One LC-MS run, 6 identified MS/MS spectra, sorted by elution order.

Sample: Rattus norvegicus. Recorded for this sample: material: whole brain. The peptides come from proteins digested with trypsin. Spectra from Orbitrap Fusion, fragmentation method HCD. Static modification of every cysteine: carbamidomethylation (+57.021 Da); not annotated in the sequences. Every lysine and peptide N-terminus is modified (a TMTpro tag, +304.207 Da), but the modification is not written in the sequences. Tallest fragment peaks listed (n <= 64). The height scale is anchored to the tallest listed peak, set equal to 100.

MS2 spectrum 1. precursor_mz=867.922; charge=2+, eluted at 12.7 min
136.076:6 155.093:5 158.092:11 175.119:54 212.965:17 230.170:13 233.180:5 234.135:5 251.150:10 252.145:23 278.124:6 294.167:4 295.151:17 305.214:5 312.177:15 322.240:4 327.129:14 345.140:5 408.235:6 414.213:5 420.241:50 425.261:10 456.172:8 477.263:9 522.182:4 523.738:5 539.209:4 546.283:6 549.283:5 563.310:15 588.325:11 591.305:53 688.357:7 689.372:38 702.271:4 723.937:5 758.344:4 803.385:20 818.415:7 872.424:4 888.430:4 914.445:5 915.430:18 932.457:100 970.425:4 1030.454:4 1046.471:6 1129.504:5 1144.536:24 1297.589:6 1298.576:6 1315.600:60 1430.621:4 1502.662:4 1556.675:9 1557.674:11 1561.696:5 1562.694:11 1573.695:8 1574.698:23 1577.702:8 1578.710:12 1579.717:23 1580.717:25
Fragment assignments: [(136.076, "Y immonium"), (158.092, "y1-17"), (175.119, "y1"), (251.150, "internal LH"), (294.167, "y2-18"), (295.151, "y2-17"), (305.214, "cleaved tag"), (312.177, "y2"), (327.129, "internal NPD"), (345.140, "internal NET"), (408.235, "y3-17"), (414.213, "internal YLH"), (420.241, "b1"), (425.261, "y3"), (456.172, "internal PDNE"), (477.263, "b2"), (563.310, "a3"), (588.325, "y4"), (591.305, "b3"), (688.357, "b4"), (689.372, "y5"), (803.385, "b5"), (818.415, "y6"), (914.445, "y7-18"), (915.430, "y7-17"), (932.457, "y7"), (1030.454, "y8-17"), (1046.471, "b7"), (1129.504, "b8-18"), (1144.536, "y9"), (1297.589, "y11-18"), (1298.576, "y11-17"), (1315.600, "y11")]
Call: DGNPDNETYLHR
Confidence: 0.99
Matched intensity: 69%
Bond coverage: 11 of 11
Precursor neutral mass: 1733.829 Da

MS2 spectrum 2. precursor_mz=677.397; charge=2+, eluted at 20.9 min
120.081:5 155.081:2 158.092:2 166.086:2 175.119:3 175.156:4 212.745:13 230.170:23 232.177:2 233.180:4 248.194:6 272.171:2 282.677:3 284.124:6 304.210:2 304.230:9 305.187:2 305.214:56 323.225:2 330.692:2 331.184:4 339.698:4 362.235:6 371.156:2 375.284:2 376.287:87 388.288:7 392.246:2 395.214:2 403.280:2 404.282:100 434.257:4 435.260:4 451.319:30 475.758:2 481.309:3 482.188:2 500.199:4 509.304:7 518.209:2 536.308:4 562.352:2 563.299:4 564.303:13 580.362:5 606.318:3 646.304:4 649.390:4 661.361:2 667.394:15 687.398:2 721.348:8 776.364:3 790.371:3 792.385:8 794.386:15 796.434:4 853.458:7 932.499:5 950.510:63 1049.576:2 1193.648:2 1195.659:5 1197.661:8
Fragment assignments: [(155.081, "internal PG"), (284.124, "internal PGE"), (305.214, "cleaved tag"), (371.156, "internal PGES"), (376.287, "a1"), (404.282, "b1"), (451.319, "y1"), (475.758, "y6^2"), (500.199, "internal PGESE"), (562.352, "y2-18"), (580.362, "y2"), (667.394, "y3"), (687.398, "b4"), (796.434, "y4"), (853.458, "y5"), (932.499, "y6-18"), (950.510, "y6")]
Call: VPGESEK
Confidence: 0.99
Matched intensity: 64%
Bond coverage: 6 of 6
Precursor neutral mass: 1352.779 Da

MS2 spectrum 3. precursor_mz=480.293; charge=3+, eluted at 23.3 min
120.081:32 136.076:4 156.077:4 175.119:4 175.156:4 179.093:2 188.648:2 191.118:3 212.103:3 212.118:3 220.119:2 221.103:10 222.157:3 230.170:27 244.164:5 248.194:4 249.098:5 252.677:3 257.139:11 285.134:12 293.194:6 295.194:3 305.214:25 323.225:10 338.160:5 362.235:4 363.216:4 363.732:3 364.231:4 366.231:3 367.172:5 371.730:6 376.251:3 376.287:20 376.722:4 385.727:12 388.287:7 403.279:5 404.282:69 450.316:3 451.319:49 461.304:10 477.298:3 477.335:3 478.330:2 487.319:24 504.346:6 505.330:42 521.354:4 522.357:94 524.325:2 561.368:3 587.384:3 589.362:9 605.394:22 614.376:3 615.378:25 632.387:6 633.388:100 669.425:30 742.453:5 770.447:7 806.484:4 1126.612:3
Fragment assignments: [(120.081, "F immonium"), (257.139, "internal HF-28"), (285.134, "internal HF"), (305.214, "cleaved tag"), (367.172, "internal TQH"), (376.287, "a1"), (376.722, "b4-18^2"), (385.727, "b4^2"), (404.282, "b1"), (451.319, "y1"), (477.335, "a2"), (487.319, "b2-18"), (504.346, "y2-18"), (505.330, "b2"), (522.357, "y2"), (605.394, "a3"), (615.378, "b3-18"), (633.388, "b3"), (669.425, "y3"), (742.453, "a4"), (770.447, "b4"), (806.484, "y4")]
Call: VTQHFAK
Confidence: 0.99
Matched intensity: 75%
Bond coverage: 6 of 6
Precursor neutral mass: 1437.857 Da

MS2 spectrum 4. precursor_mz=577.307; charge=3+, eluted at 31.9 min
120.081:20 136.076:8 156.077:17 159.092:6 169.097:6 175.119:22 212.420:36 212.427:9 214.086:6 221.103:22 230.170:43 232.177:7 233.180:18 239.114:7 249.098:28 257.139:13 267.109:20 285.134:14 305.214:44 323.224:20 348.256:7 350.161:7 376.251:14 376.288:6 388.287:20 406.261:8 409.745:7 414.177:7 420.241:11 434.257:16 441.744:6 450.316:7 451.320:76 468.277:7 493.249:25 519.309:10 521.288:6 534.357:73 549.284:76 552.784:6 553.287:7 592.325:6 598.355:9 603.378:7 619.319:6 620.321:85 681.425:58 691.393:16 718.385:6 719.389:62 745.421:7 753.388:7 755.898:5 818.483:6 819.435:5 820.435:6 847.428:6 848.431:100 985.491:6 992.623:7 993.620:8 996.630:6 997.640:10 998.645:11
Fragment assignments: [(120.081, "F immonium"), (239.114, "internal EH-28"), (249.098, "internal EH-18"), (257.139, "internal HF-28"), (267.109, "internal EH"), (285.134, "internal HF"), (305.214, "cleaved tag"), (406.261, "a1"), (409.745, "y4-64^2"), (414.177, "internal EHF"), (434.257, "b1"), (441.744, "y4^2"), (451.320, "y1"), (493.249, "b6^2"), (521.288, "a2"), (534.357, "y2-64"), (549.284, "b2"), (592.325, "a3"), (598.355, "y2"), (620.321, "b3"), (681.425, "y3-64"), (691.393, "a4"), (719.389, "b4"), (745.421, "y3"), (818.483, "y4-64"), (820.435, "a5"), (848.431, "b5"), (985.491, "b6")]
Call: EDAVEHFM[+15.9949]K
Confidence: 0.99
Matched intensity: 67%
Bond coverage: 8 of 8
Precursor neutral mass: 1728.899 Da

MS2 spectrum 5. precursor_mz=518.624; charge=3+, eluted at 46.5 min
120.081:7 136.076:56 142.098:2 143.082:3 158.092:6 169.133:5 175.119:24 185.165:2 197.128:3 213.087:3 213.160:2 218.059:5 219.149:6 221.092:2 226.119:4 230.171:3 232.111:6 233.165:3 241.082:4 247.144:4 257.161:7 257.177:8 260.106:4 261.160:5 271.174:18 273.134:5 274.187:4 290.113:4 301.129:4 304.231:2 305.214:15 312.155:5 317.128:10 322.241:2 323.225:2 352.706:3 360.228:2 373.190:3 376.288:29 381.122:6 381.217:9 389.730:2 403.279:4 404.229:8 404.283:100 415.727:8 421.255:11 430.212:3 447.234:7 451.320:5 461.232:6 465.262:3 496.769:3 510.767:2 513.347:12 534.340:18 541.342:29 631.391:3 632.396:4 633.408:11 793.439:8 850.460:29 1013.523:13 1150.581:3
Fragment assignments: [(120.081, "F immonium"), (136.076, "Y immonium"), (158.092, "y1-17"), (175.119, "y1"), (185.165, "internal VI-28"), (213.160, "internal VI"), (218.059, "internal GC"), (219.149, "internal FV-28"), (221.092, "internal YG"), (232.111, "internal CV-28"), (233.165, "internal IF-28"), (247.144, "internal FV"), (257.161, "y2-17"), (260.106, "internal CV"), (261.160, "internal IF"), (271.174, "b2^2"), (273.134, "internal HY-28"), (274.187, "y2"), (301.129, "internal HY"), (305.214, "cleaved tag"), (317.128, "internal GCV"), (352.706, "b3^2"), (360.228, "internal VIF"), (373.190, "internal CVI"), (376.288, "a1"), (381.122, "internal YGC"), (381.217, "b4^2"), (404.229, "y3-17"), (404.283, "b1"), (421.255, "y3"), (430.212, "internal GCVI"), (461.232, "b5^2"), (510.767, "b6^2"), (513.347, "a2"), (534.340, "y4"), (541.342, "b2"), (633.408, "y5"), (793.439, "y6"), (850.460, "y7"), (1013.523, "y8"), (1150.581, "y9")]
Call: VHYGCVIFVR
Confidence: 0.99
Matched intensity: 85%
Bond coverage: 9 of 9
Precursor neutral mass: 1552.850 Da

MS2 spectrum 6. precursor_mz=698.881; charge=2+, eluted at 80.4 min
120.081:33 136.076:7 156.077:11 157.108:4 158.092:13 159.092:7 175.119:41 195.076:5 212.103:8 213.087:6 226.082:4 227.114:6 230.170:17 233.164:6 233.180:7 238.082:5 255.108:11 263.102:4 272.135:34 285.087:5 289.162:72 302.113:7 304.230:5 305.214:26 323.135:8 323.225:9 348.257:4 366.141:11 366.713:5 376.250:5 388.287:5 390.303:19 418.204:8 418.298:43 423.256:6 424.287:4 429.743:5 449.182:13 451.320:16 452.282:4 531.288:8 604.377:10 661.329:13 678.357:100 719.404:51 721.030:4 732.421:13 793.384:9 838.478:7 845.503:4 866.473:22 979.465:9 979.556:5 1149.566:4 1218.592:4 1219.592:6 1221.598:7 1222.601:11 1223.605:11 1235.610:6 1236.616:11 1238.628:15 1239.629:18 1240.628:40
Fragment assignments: [(120.081, "F immonium"), (157.108, "y1-18"), (158.092, "y1-17"), (159.092, "W immonium"), (175.119, "y1"), (263.102, "internal DF"), (272.135, "y2-17"), (289.162, "y2"), (302.113, "internal WD"), (305.214, "cleaved tag"), (390.303, "a1"), (418.204, "y3"), (418.298, "b1"), (449.182, "internal WDF"), (531.288, "y4"), (604.377, "b2"), (661.329, "y5-17"), (678.357, "y5"), (719.404, "b3"), (793.384, "y6"), (838.478, "a4"), (866.473, "b4"), (979.465, "y7"), (979.556, "b5")]
Call: LWDFIENR
Confidence: 0.99
Matched intensity: 62%
Bond coverage: 7 of 7
Precursor neutral mass: 1395.747 Da